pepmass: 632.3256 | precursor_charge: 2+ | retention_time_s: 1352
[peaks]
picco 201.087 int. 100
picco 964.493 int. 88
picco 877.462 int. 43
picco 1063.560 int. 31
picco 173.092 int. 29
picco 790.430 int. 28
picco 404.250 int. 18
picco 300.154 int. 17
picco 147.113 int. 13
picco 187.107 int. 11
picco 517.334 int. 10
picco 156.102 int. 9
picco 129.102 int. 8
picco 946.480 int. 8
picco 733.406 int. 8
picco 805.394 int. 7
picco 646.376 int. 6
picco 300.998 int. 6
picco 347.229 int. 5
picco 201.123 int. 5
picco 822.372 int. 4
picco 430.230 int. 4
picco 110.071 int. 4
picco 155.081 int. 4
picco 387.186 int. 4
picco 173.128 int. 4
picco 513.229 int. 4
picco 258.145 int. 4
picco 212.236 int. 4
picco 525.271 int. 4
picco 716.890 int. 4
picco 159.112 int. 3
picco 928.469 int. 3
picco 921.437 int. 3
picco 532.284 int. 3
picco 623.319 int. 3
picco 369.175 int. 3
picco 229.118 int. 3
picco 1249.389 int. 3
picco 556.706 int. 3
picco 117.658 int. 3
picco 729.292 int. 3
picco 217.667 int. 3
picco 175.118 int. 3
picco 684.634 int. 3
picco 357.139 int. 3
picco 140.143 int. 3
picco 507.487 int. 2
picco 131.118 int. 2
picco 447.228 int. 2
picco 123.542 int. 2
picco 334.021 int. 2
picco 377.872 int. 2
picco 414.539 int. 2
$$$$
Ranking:
* AEVSSGSELGK(+72.02)K (high)
Modifications: lactylation on K11; Precursor mass error: +1.0 ppm; Share of listed intensity explained: 83%; Source protein: Adenylate kinase (LOC113214410, A0A6J1TFD3); Neutral mass: 1262.637 Da; Residues whose order the peaks leave open: A1-E2
Annotation:
- y1-18, 129.102
- y1, 147.113
- internal-VS-28, 159.112
- a2, 173.092
- internal-VS, 187.107
- b2, 201.087
- internal-EV-28, 201.123
- internal-EV, 229.118
- internal-GK(+72.02), 258.145
- b3, 300.154
- y2, 347.229
- b4-18, 369.175
- b4, 387.186
- y3, 404.250
- y8-18^2+, 430.230
- b6-18, 513.229
- y4, 517.334
- y10^2+, 532.284
- parent-18^2+, 623.319
- y5, 646.376
- y6, 733.406
- y7, 790.430
- y8, 877.462
- y9-18, 946.480
- y9, 964.493
- y10, 1063.560

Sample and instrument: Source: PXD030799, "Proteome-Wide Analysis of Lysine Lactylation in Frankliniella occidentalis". The sample was prepared from Frankliniella sp. BIOUG14947-G11. The sample: material: whole insect; extract: anti-lactyllysine immunoaffinity enrichment. Digestion protease: trypsin. Fragmentation was carried out by HCD, with Q Exactive HF as the instrument.